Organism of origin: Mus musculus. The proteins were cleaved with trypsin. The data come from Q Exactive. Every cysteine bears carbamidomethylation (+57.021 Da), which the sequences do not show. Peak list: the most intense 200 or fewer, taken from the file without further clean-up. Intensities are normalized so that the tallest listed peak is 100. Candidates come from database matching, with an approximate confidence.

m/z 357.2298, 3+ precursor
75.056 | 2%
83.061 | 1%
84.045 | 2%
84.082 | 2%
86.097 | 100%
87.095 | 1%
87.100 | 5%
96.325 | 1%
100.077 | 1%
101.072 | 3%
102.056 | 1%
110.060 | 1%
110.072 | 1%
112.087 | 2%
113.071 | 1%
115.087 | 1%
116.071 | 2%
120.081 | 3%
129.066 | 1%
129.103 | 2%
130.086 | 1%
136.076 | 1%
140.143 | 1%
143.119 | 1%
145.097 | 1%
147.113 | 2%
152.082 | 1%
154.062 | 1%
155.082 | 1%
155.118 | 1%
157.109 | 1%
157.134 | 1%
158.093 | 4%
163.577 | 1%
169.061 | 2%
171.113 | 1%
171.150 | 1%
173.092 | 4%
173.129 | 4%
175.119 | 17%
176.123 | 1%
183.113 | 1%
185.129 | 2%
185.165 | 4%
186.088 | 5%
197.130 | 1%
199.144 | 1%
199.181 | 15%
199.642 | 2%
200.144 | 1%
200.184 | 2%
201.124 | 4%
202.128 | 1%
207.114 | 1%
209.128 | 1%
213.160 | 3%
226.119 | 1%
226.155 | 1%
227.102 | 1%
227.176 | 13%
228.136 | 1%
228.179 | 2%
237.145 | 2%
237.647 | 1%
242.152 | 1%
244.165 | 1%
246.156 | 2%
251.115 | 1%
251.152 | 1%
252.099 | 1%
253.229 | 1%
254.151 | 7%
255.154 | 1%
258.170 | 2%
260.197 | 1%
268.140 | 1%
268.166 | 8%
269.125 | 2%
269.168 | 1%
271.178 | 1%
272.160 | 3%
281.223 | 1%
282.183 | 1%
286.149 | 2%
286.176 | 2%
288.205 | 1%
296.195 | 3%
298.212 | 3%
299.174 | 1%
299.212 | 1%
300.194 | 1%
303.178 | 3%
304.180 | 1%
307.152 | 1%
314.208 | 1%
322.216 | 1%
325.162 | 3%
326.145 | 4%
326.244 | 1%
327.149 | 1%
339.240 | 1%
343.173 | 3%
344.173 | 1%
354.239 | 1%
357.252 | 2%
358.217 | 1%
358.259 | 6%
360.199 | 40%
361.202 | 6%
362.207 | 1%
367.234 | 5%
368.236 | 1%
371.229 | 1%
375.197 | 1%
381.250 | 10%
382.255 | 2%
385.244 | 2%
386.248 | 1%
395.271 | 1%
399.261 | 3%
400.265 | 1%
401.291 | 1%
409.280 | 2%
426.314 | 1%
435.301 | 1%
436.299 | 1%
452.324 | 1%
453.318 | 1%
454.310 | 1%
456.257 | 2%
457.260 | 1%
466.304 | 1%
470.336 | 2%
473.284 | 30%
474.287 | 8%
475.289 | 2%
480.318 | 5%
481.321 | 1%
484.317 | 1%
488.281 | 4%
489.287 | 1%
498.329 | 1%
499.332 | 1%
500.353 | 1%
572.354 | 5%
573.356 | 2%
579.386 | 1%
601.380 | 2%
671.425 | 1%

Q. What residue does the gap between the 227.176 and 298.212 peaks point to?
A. The separation is 71.036, consistent with alanine (A) at residue mass 71.037.

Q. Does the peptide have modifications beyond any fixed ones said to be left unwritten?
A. No, none.

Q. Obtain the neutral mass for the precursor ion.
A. 1068.668 Da, calculated as (m/z − 1.00728) × 3.

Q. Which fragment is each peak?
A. 84.045 is immonium Q-NH3; 86.097 is immonium L/I; 87.100 is immonium L/I M+1; 101.072 is immonium Q; 112.087 is immonium R-NH3; 143.119 is IG-CO internal; 145.097 is AT-CO internal; 155.082 is AT-H2O internal; 157.109 is y1-H2O; 157.134 is LA-CO internal; 158.093 is y1-NH3; 171.113 is IG internal; 171.150 is VV-CO internal; 173.092 is AT internal; 173.129 is TV-CO internal; 175.119 is y1; 176.123 is y1 M+1; 183.113 is TV-H2O internal; 185.129 is LA internal; 185.165 is VI-CO internal; 186.088 is GQ internal; 199.144 is VV internal; 199.181 is a2; 200.184 is a2 M+1; 201.124 is TV internal; 202.128 is TV internal M+1; 213.160 is VI internal; 227.176 is b2; 228.179 is b2 M+1; 237.145 is y4²⁺; 237.647 is y4²⁺ M+1; 254.151 is ATV-H2O internal; 255.154 is ATV-H2O internal M+1; 268.166 is LAT-H2O internal; 269.168 is LAT-H2O internal M+1; 272.160 is ATV internal; 282.183 is TVV-H2O internal; 286.149 is y2-NH3; 286.176 is LAT internal; 298.212 is b3; 299.174 is IGQ internal; 300.194 is TVV internal; 303.178 is y2; 304.180 is y2 M+1; 343.173 is y3-NH3; 344.173 is y3-NH3 M+1; 360.199 is y3; 361.202 is y3 M+1; 362.207 is y3 M+2; 371.229 is ATVV internal; 381.250 is b4-H2O; 382.255 is b4-H2O M+1; 385.244 is LATV internal; 386.248 is LATV internal M+1; 399.261 is b4; 400.265 is b4 M+1; 456.257 is y4-NH3; 457.260 is y4-NH3 M+1; 470.336 is a5; 473.284 is y4; 474.287 is y4 M+1; 475.289 is y4 M+2; 480.318 is b5-H2O; 481.321 is b5-H2O M+1; 498.329 is b5; 499.332 is b5 M+1; 572.354 is y5; 573.356 is y5 M+1; 579.386 is b6-H2O; 671.425 is y6

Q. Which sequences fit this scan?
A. {"LLATVVIGQR": "99%"}

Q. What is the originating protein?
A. Gag-Pol polyprotein (gag-pro-pol, G4V4Z1), residues 475 to 484 (shared; other genes: 1).

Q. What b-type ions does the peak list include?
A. b2, b3, b4 and b5.

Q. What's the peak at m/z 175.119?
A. The peak at m/z 175.119 belongs to y1, i.e. the last residue (R), charge 1+.

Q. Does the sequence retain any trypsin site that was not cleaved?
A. Zero missed sites.